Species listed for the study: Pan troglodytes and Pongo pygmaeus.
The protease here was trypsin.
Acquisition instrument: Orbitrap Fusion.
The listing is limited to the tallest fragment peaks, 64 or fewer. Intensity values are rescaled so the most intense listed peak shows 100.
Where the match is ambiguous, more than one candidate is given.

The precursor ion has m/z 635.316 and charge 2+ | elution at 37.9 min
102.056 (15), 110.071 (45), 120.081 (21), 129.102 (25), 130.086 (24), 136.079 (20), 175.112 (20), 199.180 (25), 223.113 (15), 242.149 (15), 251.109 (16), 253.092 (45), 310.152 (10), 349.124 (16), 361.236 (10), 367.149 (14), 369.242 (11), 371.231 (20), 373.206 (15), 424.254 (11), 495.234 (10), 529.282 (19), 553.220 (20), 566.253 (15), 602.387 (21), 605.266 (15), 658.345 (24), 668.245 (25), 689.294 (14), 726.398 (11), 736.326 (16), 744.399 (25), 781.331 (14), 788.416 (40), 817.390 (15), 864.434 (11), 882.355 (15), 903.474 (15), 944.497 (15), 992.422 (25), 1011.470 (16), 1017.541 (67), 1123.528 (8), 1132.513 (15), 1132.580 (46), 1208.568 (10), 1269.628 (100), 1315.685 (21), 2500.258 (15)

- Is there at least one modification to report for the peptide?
  Nope.

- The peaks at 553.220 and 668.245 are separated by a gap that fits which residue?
  Spacing 115.025 -> aspartate (D), residue mass 115.027.

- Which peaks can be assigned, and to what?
    602.387 y5
  1017.541 y8 +NWD
  1132.580 y9 +D
  253.092 b2 +HD
  553.220 b4 +NW
  668.245 b5 +D
  781.331 b6 +L
  1123.528 b9 +TQL
  129.102 y1-H2O
  130.086 y1-NH3
  371.231 y3-NH3
  349.124 b3-H2O
  992.422 b8-H2O
  1269.628 prec
  110.071 immonium H

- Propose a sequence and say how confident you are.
  HDNWDLTQLK
ID confidence: 99%

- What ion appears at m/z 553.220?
  m/z 553.220 represents b4, namely the first 4 residues (HDNW), charge 1+.

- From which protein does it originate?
  Paraoxonase (PON3, A0A2I3SMF6, Pan troglodytes), residues 250 to 259 (shared; other genes: 1).